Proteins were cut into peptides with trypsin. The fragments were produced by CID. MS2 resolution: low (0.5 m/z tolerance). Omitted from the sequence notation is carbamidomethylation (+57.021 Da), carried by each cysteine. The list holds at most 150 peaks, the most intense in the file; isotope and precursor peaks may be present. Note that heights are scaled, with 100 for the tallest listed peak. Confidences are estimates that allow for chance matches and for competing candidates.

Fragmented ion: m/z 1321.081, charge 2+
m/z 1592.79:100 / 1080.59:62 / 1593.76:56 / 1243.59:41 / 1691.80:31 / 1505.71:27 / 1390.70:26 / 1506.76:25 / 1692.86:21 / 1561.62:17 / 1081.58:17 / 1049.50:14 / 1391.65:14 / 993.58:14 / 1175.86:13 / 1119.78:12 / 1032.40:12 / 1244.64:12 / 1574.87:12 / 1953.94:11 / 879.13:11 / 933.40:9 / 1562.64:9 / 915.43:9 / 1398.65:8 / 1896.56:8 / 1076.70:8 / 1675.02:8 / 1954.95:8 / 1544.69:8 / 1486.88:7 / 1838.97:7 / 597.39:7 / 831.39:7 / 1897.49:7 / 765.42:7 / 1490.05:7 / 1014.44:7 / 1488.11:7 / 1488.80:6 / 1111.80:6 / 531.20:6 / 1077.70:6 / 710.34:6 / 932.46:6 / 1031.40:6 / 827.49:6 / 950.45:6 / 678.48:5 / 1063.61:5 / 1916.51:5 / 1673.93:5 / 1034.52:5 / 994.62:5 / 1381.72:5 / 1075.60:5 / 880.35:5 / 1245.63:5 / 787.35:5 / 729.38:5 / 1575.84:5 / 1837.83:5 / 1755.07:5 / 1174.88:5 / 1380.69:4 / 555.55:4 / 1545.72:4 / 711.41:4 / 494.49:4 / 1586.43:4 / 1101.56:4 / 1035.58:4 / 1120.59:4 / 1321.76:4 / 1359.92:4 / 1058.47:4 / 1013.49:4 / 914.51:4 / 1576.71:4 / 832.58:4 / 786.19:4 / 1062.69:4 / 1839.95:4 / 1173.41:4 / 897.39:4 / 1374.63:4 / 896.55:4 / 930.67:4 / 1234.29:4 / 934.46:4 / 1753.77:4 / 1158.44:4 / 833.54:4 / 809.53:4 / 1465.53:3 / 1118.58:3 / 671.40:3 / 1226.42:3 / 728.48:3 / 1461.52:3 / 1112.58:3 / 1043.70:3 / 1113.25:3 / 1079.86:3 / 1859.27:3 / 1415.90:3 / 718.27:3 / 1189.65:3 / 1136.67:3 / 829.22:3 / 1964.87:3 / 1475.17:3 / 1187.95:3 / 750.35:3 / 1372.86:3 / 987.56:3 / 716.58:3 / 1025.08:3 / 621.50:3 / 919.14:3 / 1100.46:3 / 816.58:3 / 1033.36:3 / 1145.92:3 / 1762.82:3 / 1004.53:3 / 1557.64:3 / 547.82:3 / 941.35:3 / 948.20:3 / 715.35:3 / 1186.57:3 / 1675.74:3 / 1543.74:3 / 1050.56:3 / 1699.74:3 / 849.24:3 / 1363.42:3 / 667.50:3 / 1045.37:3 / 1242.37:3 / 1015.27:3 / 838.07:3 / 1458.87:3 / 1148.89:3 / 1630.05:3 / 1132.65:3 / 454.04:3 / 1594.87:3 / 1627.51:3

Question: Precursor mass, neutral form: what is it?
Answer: Mass (neutral) 2640.147 Da, computed as (m/z − 1.00728) × 2.

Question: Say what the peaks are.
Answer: 678.48 (y(6)) | 765.42 (y(7)) | 993.58 (y(9)) | 1080.59 (y(10)) | 1243.59 (y(11)) | 1390.70 (y(12)) | 1505.71 (y(13)) | 1592.79 (y(14)) | 1691.80 (y(15)) | 1838.97 (y(16)) | 950.45 (b(9)) | 1049.50 (b(10)) | 1398.65 (b(13)) | 1561.62 (b(14)) | 1762.82 (b(16)) | 932.46 (b(9)-H2O) | 933.40 (b(9)-NH3) | 1031.40 (b(10)-H2O) | 1032.40 (b(10)-NH3) | 1118.58 (b(11)-H2O) | 1543.74 (b(14)-H2O) | 1544.69 (b(14)-NH3) | 718.27 (a(7)) | 934.46 (b(9)-NH3 iso1) | 994.62 (y(9) iso1) | 1033.36 (b(10)-NH3 iso1) | 1050.56 (b(10) iso1) | 1081.58 (y(10) iso1) | 1244.64 (y(11) iso1) | 1391.65 (y(12) iso1) | 1506.76 (y(13) iso1) | 1545.72 (b(14)-NH3 iso1) | 1562.64 (b(14) iso1) | 1593.76 (y(14) iso1) | 1692.86 (y(15) iso1) | 1839.95 (y(16) iso1)

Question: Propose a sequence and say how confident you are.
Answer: TDWGDNGGFVSDFYSNNSFLSSPK, probability 0.99